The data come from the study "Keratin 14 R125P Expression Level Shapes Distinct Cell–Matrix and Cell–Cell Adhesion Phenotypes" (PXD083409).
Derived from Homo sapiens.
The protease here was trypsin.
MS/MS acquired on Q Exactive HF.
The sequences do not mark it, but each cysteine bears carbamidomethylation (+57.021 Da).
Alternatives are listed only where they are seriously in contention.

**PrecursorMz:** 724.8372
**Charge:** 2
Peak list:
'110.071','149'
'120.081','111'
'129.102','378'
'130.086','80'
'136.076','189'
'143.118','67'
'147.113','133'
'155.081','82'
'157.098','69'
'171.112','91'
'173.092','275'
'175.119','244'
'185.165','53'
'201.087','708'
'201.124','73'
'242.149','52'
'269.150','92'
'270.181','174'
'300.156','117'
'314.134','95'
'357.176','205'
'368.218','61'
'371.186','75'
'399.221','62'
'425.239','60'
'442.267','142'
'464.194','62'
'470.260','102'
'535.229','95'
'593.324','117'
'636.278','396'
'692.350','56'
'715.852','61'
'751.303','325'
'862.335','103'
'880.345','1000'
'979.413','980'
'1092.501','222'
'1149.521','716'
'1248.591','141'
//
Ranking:
1. AEVGLVEDTACER (confidence 99%)
Formula: C58H97N17O24S
Monoisotopic mass: 1447.6613 Da
Error: -1.0 ppm
Explained intensity: 81%
Backbone bonds with an ion: 10 of 12
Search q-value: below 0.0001
Protein: Carbohydrate sulfotransferase 7 (CHST7, Q9NS84)
Location: 215-227
Organism: Homo sapiens
Labelled peaks: internal VG-CO 129.102, internal GL-CO 143.118, internal VG 157.098, internal GL 171.112, a2 173.092, y1 175.119, b2 201.087, internal VGL 270.181, b3 300.156, b4 357.176, internal EVGL 399.221, a5 442.267, y3 464.194, b5 470.260, y4 535.229, y5 636.278, y6 751.303, y7-H2O 862.335, y7 880.345, y8 979.413, y9 1092.501, y10 1149.521, y11 1248.591